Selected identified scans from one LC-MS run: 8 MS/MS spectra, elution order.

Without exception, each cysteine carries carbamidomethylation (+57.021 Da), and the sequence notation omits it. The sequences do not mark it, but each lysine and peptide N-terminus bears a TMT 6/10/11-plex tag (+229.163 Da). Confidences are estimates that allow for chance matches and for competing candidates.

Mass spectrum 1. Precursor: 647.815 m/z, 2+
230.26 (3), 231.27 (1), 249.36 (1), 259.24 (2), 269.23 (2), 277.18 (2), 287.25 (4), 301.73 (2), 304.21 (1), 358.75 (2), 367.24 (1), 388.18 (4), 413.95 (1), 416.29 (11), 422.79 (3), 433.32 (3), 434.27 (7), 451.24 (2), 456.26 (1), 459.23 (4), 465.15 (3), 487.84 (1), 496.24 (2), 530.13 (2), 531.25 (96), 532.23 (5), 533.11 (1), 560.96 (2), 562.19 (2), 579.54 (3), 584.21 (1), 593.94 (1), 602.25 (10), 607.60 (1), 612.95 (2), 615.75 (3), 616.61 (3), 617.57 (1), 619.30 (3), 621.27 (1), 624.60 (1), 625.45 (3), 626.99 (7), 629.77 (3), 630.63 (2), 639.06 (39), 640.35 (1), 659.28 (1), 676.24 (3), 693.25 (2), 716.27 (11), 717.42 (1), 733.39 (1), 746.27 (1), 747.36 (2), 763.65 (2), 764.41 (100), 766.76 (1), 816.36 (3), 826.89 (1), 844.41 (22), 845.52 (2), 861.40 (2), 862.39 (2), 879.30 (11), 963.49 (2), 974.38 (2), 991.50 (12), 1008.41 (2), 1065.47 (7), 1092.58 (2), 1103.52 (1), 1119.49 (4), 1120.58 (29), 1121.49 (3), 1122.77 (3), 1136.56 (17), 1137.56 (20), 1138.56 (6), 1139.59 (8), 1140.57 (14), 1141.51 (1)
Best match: GEDANQFER
Confidence in the match: near certain
Alternative assignments: none
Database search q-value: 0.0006
Assignments:
| m/z | ion |
|---|---|
| 287.25 | b1+ |
| 388.18 | a2+ |
| 416.29 | b2+ |
| 433.32 | y3-H2O+ |
| 434.27 | y3-NH3+ |
| 451.24 | y3+ |
| 531.25 | b3+ |
| 532.23 | b3+ isotope |
| 602.25 | b4+ |
| 639.06 | prec-H2O++ |
| 676.24 | y5-NH3+ |
| 693.25 | y5+ |
| 716.27 | b5+ |
| 717.42 | b5+ isotope |
| 747.36 | y6-NH3+ |
| 764.41 | y6+ |
| 844.41 | b6+ |
| 845.52 | b6+ isotope |
| 879.30 | y7+ |
| 963.49 | a7+ |
| 991.50 | b7+ |
| 1008.41 | y8+ |
| 1092.58 | a8+ |
| 1120.58 | b8+ |
| 1121.49 | b8+ isotope |

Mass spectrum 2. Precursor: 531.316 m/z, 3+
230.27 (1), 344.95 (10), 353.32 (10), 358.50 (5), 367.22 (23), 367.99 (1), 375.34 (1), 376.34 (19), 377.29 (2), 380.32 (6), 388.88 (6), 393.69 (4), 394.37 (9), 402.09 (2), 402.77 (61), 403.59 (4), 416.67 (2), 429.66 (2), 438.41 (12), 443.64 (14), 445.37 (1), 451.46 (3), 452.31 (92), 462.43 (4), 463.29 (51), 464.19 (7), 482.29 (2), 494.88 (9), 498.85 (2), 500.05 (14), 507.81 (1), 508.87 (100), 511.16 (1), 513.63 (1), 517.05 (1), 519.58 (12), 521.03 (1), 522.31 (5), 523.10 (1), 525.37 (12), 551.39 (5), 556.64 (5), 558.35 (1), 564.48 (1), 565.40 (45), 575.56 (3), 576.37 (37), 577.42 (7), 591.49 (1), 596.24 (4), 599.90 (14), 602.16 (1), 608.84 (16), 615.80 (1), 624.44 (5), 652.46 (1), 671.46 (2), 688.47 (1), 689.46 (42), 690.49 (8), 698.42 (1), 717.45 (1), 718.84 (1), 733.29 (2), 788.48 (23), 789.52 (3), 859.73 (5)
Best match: DHNHAVLLSK
Confidence in the match: near certain
Alternative assignments: none
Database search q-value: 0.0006
Assignments:
| m/z | ion |
|---|---|
| 367.22 | b4++ |
| 376.34 | y1+ |
| 377.29 | y1+ isotope |
| 393.69 | b5-H2O++ |
| 402.77 | b5++ |
| 452.31 | b6++ |
| 463.29 | y2+ |
| 482.29 | b2+ |
| 498.85 | y7++ |
| 500.05 | b7-H2O++ |
| 508.87 | b7++ |
| 525.37 | prec-H2O+++ |
| 565.40 | b8++ |
| 576.37 | y3+ |
| 577.42 | y3+ isotope |
| 596.24 | b3+ |
| 599.90 | b9-H2O++ |
| 608.84 | b9++ |
| 624.44 | y9++ |
| 689.46 | y4+ |
| 690.49 | y4+ isotope |
| 788.48 | y5+ |
| 789.52 | y5+ isotope |

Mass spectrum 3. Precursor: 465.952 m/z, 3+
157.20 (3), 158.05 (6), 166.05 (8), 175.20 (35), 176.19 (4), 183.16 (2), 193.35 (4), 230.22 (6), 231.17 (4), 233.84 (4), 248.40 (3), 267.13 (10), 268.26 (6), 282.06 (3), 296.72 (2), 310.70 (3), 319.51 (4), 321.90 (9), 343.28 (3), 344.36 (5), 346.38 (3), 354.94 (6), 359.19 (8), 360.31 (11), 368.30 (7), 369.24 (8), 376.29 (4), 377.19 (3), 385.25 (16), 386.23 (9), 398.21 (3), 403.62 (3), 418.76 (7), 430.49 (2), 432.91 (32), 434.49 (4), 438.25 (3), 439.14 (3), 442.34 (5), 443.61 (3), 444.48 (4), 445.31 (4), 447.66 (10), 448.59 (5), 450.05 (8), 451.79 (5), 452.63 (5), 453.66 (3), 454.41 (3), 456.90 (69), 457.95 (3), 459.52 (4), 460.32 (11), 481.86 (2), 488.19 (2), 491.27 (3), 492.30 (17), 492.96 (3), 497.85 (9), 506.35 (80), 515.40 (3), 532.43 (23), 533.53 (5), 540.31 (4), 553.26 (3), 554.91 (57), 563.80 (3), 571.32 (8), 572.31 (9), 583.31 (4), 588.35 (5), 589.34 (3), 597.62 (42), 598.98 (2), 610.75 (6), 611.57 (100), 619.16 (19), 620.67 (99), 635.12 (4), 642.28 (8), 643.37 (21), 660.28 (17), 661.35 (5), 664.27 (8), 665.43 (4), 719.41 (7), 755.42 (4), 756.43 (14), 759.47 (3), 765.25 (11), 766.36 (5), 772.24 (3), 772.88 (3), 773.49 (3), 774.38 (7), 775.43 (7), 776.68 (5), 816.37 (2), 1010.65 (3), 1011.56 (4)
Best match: RPPGVQFPIR
Confidence in the match: near certain
Alternative assignments: none
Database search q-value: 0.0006
Assignments:
| m/z | ion |
|---|---|
| 175.20 | y1+ |
| 385.25 | y3+ |
| 432.91 | b6++ |
| 460.32 | prec-H2O+++ |
| 532.43 | y4+ |
| 533.53 | y4+ isotope |
| 554.91 | b8++ |
| 611.57 | b9++ |
| 643.37 | y5-NH3+ |
| 660.28 | y5+ |
| 661.35 | y5+ isotope |
| 759.47 | y6+ |
| 816.37 | y7+ |
| 1010.65 | y9+ |
| 1011.56 | b7+ |

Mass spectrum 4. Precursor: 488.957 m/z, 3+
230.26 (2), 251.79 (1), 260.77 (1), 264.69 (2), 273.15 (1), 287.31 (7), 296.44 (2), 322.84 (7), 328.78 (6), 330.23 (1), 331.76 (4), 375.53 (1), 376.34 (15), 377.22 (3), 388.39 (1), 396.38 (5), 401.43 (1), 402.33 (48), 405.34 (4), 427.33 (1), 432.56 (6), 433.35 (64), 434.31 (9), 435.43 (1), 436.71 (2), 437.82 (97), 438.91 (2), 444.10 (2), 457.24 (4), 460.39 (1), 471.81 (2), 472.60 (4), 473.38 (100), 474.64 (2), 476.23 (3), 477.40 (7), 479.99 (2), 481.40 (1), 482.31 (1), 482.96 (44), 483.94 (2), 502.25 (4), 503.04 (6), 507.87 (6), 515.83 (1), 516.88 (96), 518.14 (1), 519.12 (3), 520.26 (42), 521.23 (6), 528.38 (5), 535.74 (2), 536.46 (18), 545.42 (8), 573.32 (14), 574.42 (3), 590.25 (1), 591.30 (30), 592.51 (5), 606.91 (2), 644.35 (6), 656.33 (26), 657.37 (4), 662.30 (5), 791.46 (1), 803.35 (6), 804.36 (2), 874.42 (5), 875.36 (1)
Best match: GAVAQFAASGK
Confidence in the match: near certain
Alternative assignments: none
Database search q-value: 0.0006
Assignments:
| m/z | ion |
|---|---|
| 328.78 | b5++ |
| 331.76 | y5++ |
| 376.34 | y1+ |
| 377.22 | y1+ isotope |
| 402.33 | b6++ |
| 405.34 | y6++ |
| 433.35 | y2+ |
| 434.31 | y2+ isotope |
| 437.82 | b7++ |
| 457.24 | b3+ |
| 473.38 | b8++ |
| 482.96 | prec-H2O+++ |
| 502.25 | y3-H2O+ |
| 516.88 | b9++ |
| 520.26 | y3+ |
| 521.23 | y3+ isotope |
| 528.38 | b4+ |
| 536.46 | b10-H2O++ |
| 545.42 | b10++ or y9-H2O++ |
| 573.32 | y4-H2O+ |
| 574.42 | y4-H2O+ isotope |
| 591.30 | y4+ |
| 656.33 | b5+ |
| 657.37 | b5+ isotope |
| 662.30 | y5+ |
| 803.35 | b6+ |
| 804.36 | b6+ isotope |
| 874.42 | b7+ |
| 875.36 | b7+ isotope |

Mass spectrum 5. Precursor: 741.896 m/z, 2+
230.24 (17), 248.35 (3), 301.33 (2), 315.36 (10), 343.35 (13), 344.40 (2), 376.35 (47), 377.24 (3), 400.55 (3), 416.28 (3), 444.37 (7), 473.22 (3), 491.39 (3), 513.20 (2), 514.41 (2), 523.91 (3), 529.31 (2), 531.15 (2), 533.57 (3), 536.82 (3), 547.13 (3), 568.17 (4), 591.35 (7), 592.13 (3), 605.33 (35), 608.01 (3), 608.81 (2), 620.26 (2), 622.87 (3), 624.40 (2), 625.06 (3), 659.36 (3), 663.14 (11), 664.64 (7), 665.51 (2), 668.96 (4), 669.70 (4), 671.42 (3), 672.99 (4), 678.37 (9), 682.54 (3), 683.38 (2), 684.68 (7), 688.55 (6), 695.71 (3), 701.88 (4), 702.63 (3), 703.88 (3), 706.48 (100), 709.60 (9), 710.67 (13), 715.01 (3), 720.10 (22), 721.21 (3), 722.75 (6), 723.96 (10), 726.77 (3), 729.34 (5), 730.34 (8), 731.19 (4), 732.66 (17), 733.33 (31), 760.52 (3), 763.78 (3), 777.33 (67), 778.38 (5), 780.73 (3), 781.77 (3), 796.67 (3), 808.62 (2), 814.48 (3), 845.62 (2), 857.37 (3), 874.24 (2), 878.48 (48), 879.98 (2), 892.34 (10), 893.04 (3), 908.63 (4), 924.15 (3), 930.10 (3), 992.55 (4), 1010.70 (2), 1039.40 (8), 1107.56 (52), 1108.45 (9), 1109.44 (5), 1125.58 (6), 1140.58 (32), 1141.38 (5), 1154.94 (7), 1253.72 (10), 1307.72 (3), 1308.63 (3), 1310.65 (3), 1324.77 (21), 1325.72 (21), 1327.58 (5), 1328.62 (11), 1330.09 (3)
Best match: ITFDGDNDK
Confidence in the match: near certain
Alternative assignments: none
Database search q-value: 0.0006
Assignments:
| m/z | ion |
|---|---|
| 315.36 | a1+ |
| 343.35 | b1+ |
| 376.35 | y1+ |
| 377.24 | y1+ isotope |
| 416.28 | a2+ |
| 444.37 | b2+ |
| 491.39 | y2+ |
| 591.35 | b3+ |
| 605.33 | y3+ |
| 678.37 | a4+ |
| 706.48 | b4+ |
| 733.33 | prec-H2O++ |
| 777.33 | y5+ |
| 778.38 | y5+ isotope |
| 878.48 | b6+ |
| 892.34 | y6+ |
| 992.55 | b7+ |
| 1039.40 | y7+ |
| 1107.56 | b8+ |
| 1108.45 | b8+ isotope |
| 1140.58 | y8+ |

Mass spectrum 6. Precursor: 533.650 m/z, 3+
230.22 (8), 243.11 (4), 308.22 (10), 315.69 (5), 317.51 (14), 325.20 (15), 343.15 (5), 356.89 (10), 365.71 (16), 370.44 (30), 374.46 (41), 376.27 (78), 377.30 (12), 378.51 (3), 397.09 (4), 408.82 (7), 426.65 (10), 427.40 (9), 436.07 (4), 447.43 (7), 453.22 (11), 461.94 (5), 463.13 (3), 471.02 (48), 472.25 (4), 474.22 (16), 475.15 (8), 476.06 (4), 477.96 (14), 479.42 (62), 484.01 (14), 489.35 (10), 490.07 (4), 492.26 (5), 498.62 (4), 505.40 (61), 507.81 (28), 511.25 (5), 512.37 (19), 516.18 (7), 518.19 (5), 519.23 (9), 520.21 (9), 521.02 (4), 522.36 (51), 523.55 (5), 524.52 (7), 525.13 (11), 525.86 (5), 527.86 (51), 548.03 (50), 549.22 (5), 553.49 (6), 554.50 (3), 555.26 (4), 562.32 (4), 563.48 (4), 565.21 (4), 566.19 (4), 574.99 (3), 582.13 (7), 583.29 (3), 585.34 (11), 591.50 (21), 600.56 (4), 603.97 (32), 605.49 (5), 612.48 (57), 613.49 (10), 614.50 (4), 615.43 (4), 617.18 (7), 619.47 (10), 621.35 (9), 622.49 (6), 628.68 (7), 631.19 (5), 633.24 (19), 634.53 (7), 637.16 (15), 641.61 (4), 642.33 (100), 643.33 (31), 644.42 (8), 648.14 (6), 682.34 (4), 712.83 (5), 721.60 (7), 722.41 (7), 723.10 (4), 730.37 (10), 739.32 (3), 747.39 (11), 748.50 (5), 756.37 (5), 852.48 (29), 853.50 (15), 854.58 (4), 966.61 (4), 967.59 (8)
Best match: LMPAPLNQEK
Confidence in the match: near certain
Alternative assignments: none
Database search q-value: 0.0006
Assignments:
| m/z | ion |
|---|---|
| 343.15 | b1+ |
| 370.44 | b5++ |
| 374.46 | y4++ |
| 376.27 | y1+ |
| 377.30 | y1+ isotope |
| 426.65 | b6++ |
| 474.22 | b2+ |
| 479.42 | y6++ |
| 484.01 | b7++ |
| 505.40 | y2+ |
| 527.86 | prec-H2O+++ |
| 548.03 | b8++ |
| 612.48 | b9++ |
| 633.24 | y3+ |
| 642.33 | b4+ |
| 643.33 | b4+ isotope |
| 730.37 | y4-NH3+ |
| 739.32 | b5+ |
| 747.39 | y4+ |
| 748.50 | y4+ isotope |
| 852.48 | b6+ |
| 853.50 | b6+ isotope |
| 966.61 | b7+ |

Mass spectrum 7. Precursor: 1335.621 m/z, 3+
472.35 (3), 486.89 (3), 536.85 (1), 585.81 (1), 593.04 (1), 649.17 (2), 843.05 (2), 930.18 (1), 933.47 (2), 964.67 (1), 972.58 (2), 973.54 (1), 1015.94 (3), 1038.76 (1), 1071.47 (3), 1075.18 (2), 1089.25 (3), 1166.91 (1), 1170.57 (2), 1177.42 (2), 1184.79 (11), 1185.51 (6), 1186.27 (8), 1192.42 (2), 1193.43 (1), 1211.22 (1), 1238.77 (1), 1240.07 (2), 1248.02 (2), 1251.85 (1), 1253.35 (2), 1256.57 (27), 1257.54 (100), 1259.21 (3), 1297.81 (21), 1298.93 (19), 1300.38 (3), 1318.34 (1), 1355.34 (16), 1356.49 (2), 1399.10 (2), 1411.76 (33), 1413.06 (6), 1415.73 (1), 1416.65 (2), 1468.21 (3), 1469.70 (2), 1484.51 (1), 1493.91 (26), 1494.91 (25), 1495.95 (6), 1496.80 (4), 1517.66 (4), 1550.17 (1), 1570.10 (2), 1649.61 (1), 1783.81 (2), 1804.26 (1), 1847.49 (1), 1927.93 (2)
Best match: SQANNVEVIIPVPPDCDSPDTECSIGSCVYAPER
Confidence in the match: very likely
Alternative assignments: none
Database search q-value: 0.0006
Assignments:
| m/z | ion |
|---|---|
| 472.35 | y4+ |
| 486.89 | b7++ |
| 972.58 | b7+ |
| 1184.79 | b9+ |
| 1256.57 | y22++ |
| 1297.81 | b10+ |
| 1298.93 | b10+ isotope |
| 1493.91 | b12+ |
| 1494.91 | b12+ isotope |
| 1517.66 | y27++ |
| 1927.93 | y17+ |

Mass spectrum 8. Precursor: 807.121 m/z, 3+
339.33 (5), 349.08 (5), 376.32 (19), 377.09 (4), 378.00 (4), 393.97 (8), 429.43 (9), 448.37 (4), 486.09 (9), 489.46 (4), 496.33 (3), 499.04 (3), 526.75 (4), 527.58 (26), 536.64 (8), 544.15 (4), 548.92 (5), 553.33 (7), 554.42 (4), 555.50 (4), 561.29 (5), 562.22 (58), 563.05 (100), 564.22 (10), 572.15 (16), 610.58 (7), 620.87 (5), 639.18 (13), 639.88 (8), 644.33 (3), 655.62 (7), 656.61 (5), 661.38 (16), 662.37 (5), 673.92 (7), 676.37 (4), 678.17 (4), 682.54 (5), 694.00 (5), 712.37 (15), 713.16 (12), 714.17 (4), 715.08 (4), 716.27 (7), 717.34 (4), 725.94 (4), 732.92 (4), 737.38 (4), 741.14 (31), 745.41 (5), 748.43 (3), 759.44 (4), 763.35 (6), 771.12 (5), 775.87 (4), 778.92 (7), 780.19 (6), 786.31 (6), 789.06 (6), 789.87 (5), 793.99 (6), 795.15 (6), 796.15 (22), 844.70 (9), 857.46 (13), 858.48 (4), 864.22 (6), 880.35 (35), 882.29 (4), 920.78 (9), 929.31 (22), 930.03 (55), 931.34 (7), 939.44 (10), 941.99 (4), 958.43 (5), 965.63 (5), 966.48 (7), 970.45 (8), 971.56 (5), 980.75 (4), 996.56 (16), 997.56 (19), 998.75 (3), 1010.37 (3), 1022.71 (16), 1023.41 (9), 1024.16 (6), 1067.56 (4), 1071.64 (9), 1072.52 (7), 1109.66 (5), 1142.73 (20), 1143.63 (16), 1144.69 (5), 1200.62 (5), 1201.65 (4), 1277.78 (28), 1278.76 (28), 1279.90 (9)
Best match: TDPTAAALTAPALGMFVWK
Confidence in the match: near certain
Alternative assignments: none
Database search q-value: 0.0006
Assignments:
| m/z | ion |
|---|---|
| 376.32 | y1+ |
| 429.43 | b7++ |
| 527.58 | b9-H2O++ |
| 562.22 | y2+ |
| 563.05 | b10-H2O++ |
| 572.15 | b10++ |
| 639.18 | y9++ |
| 644.33 | b4+ |
| 661.38 | y3+ |
| 662.37 | y3+ isotope |
| 712.37 | b13++ |
| 741.14 | b14++ |
| 857.46 | b7+ |
| 858.48 | b7+ isotope |
| 880.35 | b16++ |
| 920.78 | b17-H2O++ |
| 939.44 | y5+ or y16++ |
| 970.45 | b8+ |
| 971.56 | b8+ isotope |
| 996.56 | y6+ |
| 1022.71 | b18++ |
| 1071.64 | b9+ |
| 1072.52 | b9+ isotope |
| 1109.66 | y7+ |
| 1142.73 | b10+ |
| 1143.63 | b10+ isotope |
| 1277.78 | y9+ |
| 1278.76 | y9+ isotope |

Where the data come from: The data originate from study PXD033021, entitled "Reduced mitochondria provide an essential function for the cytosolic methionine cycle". This one is from Paratrimastix pyriformis. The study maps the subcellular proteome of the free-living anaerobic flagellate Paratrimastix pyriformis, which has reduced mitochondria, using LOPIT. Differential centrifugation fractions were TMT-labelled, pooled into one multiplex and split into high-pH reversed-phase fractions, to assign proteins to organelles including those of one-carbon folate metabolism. Experimental condition: material: cells; tmt channels: differential centrifugation subcellular fractions (LOPIT). Digested with trypsin. Which instrument and fragmentation? Orbitrap Fusion and CID. Fragment tolerance: 0.5 m/z.